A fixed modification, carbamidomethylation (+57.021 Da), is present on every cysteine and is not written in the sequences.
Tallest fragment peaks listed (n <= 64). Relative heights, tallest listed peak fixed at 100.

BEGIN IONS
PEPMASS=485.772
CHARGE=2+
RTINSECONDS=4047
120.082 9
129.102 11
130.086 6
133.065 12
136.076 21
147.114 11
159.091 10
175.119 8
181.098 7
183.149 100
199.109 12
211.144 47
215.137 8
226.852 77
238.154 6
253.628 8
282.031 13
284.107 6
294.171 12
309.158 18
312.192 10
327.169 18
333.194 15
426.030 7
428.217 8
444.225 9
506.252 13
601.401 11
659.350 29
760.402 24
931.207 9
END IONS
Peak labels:
- 147.114: y1
- 333.194: y2
- 659.350: y5
- 760.402: y6
- 211.144: b2
- 312.192: b3
- 129.102: y1-18
- 130.086: y1-17
- 444.225: y3-17
- 183.149: a2
- 181.098: TP-18 internal
- 199.109: TP internal
- 215.137: LT internal
- 309.158: PTQ-18 internal
- 327.169: PTQ internal
- 428.217: TPTQ internal
- 159.091: imm W
Peptide call: PLTPTQWK (good, 95%)
Cleavages seen: 4 of 7; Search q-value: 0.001; Species: Equus caballus; Observed mass: 969.529 Da

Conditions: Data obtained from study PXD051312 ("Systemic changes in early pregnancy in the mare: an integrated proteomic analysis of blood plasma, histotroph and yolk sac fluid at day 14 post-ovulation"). Biological source: Equus caballus. Plasma lysed in Na2CO3 with inhibitors, sonicated, urea/thiourea denatured, reduced (DTT), alkylated (iodoacetamide), Lys-C/trypsin digested, lipids precipitated with formic acid, desalted; processed in batches of 12; LC-MS/MS on Orbitrap (Exactive Plus / Exploris 480). Sample conditions: health: non-pregnant; time: day 14 post-ovulation. Proteolytic enzyme: trypsin. Ions fragmented via HCD.